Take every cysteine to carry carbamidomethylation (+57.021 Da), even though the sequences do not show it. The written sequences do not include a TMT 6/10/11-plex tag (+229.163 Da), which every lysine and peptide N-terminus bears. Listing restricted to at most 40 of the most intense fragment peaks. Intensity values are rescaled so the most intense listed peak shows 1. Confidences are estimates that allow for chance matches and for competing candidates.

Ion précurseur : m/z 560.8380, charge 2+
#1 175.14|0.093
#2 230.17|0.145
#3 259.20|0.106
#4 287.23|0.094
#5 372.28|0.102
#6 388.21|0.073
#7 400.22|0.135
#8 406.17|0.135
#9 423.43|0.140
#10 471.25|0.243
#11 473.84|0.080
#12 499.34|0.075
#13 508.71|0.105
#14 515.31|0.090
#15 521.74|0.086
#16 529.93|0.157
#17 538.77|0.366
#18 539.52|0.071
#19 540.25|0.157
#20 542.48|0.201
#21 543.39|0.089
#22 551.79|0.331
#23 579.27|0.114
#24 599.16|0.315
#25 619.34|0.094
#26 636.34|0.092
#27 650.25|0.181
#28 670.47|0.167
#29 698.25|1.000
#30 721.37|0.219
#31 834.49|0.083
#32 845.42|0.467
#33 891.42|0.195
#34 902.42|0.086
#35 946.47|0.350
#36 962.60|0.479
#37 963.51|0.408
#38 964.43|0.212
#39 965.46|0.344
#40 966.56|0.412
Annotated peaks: 175.14 (y1) | 259.20 (a1) | 287.23 (b1) | 372.28 (a2) | 400.22 (b2) | 406.17 (y3-NH3) | 471.25 (b3) | 551.79 (precursor-H2O^2) | 579.27 (y5) | 650.25 (y6) | 698.25 (b6) | 721.37 (y7) | 834.49 (y8) | 845.42 (b7) | 946.47 (b8)
Top hit: GLAAGVFTR (near certain)
Molecular formula: C48[13C]4H86N13[15N]O13 | Precursor mass error: +1.0 ppm | Matched intensity: 44% | Precursor neutral mass: 1119.661 Da | Cleavage: one end was not made by the enzyme | Order not fixed by the main ion series: G5-V6

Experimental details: Organisms in this study: Homo sapiens and Mus musculus. Conditions of this sample: material: sorted blood reticulocytes; method: TMT multiplexed, SPS-MS3 with FAIMS; fraction: BPRP fraction 02. enzyme=trypsin. Ion dissociation was performed by CID. Fragments were measured at unit resolution, so match them within 0.5 m/z.